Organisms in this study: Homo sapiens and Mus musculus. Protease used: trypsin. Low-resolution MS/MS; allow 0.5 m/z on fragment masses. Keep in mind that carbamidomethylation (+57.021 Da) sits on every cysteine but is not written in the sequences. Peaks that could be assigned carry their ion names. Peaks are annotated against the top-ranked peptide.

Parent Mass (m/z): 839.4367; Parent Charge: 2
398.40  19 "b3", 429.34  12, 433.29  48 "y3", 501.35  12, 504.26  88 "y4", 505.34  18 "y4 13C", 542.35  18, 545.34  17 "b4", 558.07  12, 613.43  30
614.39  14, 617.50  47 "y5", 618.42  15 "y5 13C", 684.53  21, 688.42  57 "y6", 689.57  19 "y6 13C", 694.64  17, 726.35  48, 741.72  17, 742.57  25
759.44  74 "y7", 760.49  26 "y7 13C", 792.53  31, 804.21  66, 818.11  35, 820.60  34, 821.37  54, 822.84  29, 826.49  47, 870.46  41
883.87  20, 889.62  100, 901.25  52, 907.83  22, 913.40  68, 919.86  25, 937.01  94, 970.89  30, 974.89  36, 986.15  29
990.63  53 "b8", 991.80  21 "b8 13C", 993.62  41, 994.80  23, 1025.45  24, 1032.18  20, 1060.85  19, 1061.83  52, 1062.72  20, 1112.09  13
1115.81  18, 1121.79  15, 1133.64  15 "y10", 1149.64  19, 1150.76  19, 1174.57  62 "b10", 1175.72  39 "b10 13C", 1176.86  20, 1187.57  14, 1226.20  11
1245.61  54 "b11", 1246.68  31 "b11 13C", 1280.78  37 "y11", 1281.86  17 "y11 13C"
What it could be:
#1 [Carbamyl]-QLIFCTLAALAEER | 90%
PTMs: carbamylation on the N-terminus; Monoisotopic mass: 1676.8556 Da; Precursor error: +1.9 ppm; Matched intensity: 36%; Bond coverage: 7 of 13; Source protein: tRNA (guanine(27)-N(2))-dimethyltransferase (TRMT1L, Q7Z2T5); Protein positions: 261-274; Organism: Homo sapiens; Measured neutral mass: 1676.859 Da